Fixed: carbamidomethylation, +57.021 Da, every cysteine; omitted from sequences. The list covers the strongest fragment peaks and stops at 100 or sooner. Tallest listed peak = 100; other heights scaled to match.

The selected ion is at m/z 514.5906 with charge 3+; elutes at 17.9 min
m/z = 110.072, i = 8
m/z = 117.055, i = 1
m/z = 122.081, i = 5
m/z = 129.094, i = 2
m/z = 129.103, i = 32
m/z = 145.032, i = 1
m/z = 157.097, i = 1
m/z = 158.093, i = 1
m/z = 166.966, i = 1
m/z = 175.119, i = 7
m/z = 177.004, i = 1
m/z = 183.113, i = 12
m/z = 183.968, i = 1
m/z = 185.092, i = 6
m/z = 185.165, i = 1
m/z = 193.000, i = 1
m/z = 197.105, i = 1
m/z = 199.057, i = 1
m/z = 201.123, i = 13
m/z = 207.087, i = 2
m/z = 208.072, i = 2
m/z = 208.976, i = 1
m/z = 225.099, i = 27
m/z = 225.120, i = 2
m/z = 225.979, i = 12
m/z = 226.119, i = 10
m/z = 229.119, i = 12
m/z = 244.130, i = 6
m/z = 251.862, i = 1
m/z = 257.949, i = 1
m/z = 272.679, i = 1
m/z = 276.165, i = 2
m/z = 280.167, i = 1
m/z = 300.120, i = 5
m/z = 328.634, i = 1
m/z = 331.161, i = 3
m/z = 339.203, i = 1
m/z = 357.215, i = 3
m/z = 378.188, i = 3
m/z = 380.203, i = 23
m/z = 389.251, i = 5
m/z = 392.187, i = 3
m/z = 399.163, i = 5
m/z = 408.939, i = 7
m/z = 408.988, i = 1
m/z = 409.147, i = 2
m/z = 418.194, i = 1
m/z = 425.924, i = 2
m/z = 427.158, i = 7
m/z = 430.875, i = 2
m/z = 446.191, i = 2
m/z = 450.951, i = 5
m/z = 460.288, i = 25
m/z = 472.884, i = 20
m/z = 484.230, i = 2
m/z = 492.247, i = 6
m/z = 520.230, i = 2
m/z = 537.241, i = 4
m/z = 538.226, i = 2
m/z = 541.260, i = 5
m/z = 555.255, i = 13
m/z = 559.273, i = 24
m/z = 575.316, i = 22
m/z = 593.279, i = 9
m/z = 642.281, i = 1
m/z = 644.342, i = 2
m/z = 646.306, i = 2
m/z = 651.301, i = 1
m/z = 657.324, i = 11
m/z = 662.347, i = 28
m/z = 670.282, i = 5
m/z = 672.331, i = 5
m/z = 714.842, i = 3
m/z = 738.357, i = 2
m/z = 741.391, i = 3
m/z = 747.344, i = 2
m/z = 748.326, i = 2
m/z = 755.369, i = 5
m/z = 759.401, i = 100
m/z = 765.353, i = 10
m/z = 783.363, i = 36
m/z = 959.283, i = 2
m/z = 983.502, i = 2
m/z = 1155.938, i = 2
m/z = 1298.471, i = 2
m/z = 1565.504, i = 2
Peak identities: 175.119 y1 | 276.165 y2 | 389.251 y3 | 460.288 y4 | 575.316 y5 | 662.347 y6 | 759.401 y7 | 380.203 y7++ | 983.502 y9 | 492.247 y9++ | 593.279 y11++ | 657.324 y12++ | 714.842 y13++ | 229.119 b2 | 357.215 b3 | 559.273 b5 | 646.306 b6 | 783.363 b7 | 392.187 b7++ | 484.230 b9++ | 158.093 y1-NH3 | 644.342 y6-H2O | 741.391 y7-H2O | 339.203 b3-H2O | 541.260 b5-H2O | 765.353 b7-H2O | 201.123 a2 | 755.369 a7 | 157.097 internal PS-CO | 185.092 internal PS | 197.105 internal SH-CO | 207.087 internal SH-H2O | 225.099 internal SH | 244.130 internal DK | 300.120 internal PSD | 331.161 internal DKS | 418.194 internal KSDS | 427.158 internal SDSH | 446.191 internal DKSD | 110.072 imm(H)
Potential peptides:
1) LDKSDSHPSDALTR (99%)
Modified residues: none | Formula: C63H104N20O25 | Matched intensity: 70% | Backbone bonds with an ion: 12 of 13 | Protein match: Very long-chain specific acyl-CoA dehydrogenase, mitochondrial (ACADVL, P49748) | Position in protein: 49-62 | Observed mass: 1540.750 Da | Residues the ladder does not order: S4-D5

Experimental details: Organism: Homo sapiens. Fragmentation = HCD.